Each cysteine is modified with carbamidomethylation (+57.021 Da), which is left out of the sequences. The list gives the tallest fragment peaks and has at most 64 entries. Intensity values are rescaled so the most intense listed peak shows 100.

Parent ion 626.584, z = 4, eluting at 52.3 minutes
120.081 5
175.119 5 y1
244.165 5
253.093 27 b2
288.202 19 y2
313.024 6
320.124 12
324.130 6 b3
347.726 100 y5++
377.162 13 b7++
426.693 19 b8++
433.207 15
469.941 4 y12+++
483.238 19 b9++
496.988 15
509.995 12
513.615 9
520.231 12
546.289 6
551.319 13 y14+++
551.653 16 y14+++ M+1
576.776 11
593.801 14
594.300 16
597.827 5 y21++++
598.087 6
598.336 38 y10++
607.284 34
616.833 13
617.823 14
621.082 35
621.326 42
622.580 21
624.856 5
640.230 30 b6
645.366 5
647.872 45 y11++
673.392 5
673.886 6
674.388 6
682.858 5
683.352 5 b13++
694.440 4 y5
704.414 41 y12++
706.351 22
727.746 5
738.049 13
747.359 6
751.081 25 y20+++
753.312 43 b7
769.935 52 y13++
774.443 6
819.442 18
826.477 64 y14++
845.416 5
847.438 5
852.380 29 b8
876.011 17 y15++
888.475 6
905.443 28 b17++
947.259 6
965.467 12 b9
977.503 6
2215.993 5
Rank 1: DHADSNIVIMLVGNKSDLRHLR
Reliability: 0.99
Modified residues: none; Formula: C106H179N35O33S; Calculated monoisotopic mass: 2502.3125 Da; Share of listed intensity explained: 61%; Neutral mass: 2502.307 Da; Order not fixed by the main ion series: D4-N6, N14-D17, L18-H20

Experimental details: The sample was obtained from Homo sapiens. Digestion was done with trypsin. These are HCD spectra.